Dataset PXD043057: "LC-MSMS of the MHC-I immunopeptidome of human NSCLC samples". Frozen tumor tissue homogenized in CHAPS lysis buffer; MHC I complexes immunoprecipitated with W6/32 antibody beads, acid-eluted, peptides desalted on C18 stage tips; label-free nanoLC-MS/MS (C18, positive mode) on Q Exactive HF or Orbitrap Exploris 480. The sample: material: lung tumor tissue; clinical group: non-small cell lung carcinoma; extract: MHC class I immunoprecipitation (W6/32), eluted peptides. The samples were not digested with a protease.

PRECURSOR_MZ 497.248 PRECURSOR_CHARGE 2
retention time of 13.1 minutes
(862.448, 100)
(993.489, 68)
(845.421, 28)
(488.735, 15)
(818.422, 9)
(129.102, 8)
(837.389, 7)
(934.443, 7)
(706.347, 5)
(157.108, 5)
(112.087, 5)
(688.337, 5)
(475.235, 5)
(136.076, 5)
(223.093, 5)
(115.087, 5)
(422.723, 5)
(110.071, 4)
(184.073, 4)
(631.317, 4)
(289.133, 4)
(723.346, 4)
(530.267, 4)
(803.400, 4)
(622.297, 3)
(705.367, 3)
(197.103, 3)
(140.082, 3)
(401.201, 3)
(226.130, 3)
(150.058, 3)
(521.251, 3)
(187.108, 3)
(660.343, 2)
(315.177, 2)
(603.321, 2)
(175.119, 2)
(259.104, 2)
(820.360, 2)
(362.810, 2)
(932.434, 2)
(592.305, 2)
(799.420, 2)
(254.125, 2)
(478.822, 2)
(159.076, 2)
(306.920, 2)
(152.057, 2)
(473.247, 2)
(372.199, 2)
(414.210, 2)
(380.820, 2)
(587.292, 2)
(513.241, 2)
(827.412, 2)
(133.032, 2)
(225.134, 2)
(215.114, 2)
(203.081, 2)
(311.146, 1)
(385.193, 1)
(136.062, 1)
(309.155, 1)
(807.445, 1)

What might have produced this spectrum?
{"RNTTGTGRM": "near certain, 99%"}

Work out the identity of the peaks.
150.058 y1, 521.251 y5, 622.297 y6, 723.346 y7, 837.389 y8, 372.199 b3, 473.247 b4, 530.267 b5, 631.317 b6, 688.337 b7, 422.723 b8 2+, 289.133 y2-NH3, 820.360 y8-NH3, 254.125 b2-NH3, 513.241 b5-NH3, 827.412 b8-NH3, 414.210 b8-NH3 2+, 603.321 a6, 660.343 a7, 488.735 prec-NH3 2+, 993.489 prec, 112.087 imm(R-NH3)

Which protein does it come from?
Large ribosomal subunit protein eL37 (RPL37, P61927), residues 56 to 64.

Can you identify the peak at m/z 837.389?
m/z 837.389 is labelled y8, which refers to the last 8 residues (NTTGTGRM), charge 1+.

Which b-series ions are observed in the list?
b3, b4, b5, b6, b7 and b8.